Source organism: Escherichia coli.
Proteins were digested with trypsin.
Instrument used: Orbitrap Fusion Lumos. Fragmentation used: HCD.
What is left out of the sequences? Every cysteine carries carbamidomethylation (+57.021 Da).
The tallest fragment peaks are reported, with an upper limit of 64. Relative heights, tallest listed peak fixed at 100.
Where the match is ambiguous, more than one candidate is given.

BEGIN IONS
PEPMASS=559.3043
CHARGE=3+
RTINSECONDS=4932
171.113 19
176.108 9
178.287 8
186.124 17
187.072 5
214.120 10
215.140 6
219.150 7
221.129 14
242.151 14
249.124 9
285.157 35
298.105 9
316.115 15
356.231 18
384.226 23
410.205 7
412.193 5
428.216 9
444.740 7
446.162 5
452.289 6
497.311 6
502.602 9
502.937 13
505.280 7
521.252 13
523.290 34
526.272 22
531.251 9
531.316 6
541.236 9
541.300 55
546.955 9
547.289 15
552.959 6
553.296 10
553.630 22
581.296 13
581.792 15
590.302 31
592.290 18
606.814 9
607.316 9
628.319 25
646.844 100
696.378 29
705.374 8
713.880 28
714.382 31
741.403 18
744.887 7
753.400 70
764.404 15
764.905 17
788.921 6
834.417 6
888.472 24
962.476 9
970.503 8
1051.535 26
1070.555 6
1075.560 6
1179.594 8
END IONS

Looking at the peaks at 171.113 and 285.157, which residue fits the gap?
Taking the difference yields 114.044, in agreement with asparagine (N), residue mass 114.043.

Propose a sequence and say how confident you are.
GLNVLQYFISTHGAR, confident, 99%

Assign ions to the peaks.
mz,ion
171.113,b2
186.124,internal NV-CO
214.120,internal NV
242.151,internal LQ
285.157,b3
356.231,a4
384.226,b4
444.740,y8(2+)
497.311,b5
502.602,y13(3+)
502.937,y13(3+)+i
526.272,y9(2+)
553.296,precursor-H2O(3+)
553.630,precursor-NH3(3+)
581.296,y10-H2O(2+)
581.792,y10-NH3(2+)
590.302,y10(2+)
628.319,y6
646.844,y11(2+)
696.378,y12(2+)
741.403,y7
744.887,y13-NH3(2+)
753.400,y13(2+)
888.472,y8
1051.535,y9
1179.594,y10